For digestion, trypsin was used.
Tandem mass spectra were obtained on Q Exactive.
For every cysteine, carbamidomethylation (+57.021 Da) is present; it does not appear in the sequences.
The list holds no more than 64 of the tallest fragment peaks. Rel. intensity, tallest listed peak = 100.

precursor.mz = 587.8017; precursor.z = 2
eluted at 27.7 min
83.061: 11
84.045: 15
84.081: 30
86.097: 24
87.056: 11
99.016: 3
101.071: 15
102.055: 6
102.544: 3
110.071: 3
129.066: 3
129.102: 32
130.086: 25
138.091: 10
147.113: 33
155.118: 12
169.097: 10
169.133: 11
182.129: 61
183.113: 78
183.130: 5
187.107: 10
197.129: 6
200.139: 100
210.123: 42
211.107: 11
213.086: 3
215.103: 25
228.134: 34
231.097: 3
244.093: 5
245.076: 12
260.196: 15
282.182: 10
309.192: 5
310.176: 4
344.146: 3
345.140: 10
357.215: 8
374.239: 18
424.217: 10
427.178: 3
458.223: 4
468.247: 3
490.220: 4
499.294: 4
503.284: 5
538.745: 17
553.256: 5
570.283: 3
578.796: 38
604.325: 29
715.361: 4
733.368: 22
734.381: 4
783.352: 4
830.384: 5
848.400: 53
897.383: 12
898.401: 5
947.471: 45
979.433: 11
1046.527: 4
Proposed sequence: QVVDETENLK
How sure: 0.99
Alternative assignments: n/a
PTMs: none
Formula: C49H83N13O20
Calculated mass: 1173.5877 Da
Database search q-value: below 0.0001
Order taken from the database: none
Assignments: 147.11 = y1, 260.20 = y2, 374.24 = y3, 503.28 = y4, 604.33 = y5, 733.37 = y6, 848.40 = y7, 947.47 = y8, 1046.53 = y9, 228.13 = b2, 129.10 = y1-H2O, 130.09 = y1-NH3, 357.22 = y3-NH3, 715.36 = y6-H2O, 830.38 = y7-H2O, 210.12 = b2-H2O, 211.11 = b2-NH3, 309.19 = b3-H2O, 310.18 = b3-NH3, 424.22 = b4-H2O, 553.26 = b5-H2O, 783.35 = b7-H2O, 897.38 = b8-H2O, 101.07 = a1, 200.14 = a2, 578.80 = precursor-H2O^2, 187.11 = int VD-CO, 213.09 = int ET-H2O, 215.10 = int VD, 231.10 = int ET, 244.09 = int EN, 245.08 = int DE, 344.15 = int VDE, 345.14 = int TEN, 458.22 = int TENL, 84.05 = imm(E-H2O), 84.08 = imm(K-NH3), 86.10 = imm(L/I), 87.06 = imm(N), 102.06 = imm(E)